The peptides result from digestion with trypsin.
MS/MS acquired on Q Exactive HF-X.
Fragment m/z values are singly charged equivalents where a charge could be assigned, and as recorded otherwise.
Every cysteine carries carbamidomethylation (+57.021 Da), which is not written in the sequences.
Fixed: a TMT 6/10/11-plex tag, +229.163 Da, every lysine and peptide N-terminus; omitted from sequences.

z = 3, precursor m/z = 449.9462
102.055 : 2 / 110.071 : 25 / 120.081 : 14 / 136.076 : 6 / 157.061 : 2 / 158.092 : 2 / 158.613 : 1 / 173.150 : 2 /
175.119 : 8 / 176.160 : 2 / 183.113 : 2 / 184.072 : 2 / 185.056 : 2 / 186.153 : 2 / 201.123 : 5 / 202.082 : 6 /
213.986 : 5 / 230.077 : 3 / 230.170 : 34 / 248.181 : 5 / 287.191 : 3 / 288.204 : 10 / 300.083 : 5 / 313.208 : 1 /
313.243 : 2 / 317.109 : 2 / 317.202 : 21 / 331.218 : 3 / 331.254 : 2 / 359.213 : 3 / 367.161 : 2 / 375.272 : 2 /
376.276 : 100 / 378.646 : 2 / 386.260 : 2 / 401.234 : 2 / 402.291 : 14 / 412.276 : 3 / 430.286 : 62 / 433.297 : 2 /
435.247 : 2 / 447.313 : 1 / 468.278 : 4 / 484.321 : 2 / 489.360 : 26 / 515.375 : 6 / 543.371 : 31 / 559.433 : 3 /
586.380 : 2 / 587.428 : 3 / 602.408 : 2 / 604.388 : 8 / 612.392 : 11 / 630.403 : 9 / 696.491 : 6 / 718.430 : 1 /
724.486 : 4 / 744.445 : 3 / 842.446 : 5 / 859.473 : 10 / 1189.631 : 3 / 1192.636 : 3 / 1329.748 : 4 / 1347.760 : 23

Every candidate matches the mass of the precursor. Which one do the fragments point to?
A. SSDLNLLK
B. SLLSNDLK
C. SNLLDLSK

B.

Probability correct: 0.99
Ions assigned:
376.276	y1
430.286	b2
230.170	tag ion
543.371	b3
489.360	y2
317.202	b1
402.291	a2
612.392	b4-H2O
859.473	b6
630.403	b4
604.388	y3
202.082	SN internal
515.375	a3
201.123	LS internal
842.446	b6-NH3
744.445	b5
412.276	b2-H2O
230.077	ND internal
317.109	SND internal
586.380	y3-H2O
602.408	a4
184.072	SN-H2O internal
183.113	LS-H2O internal
718.430	y4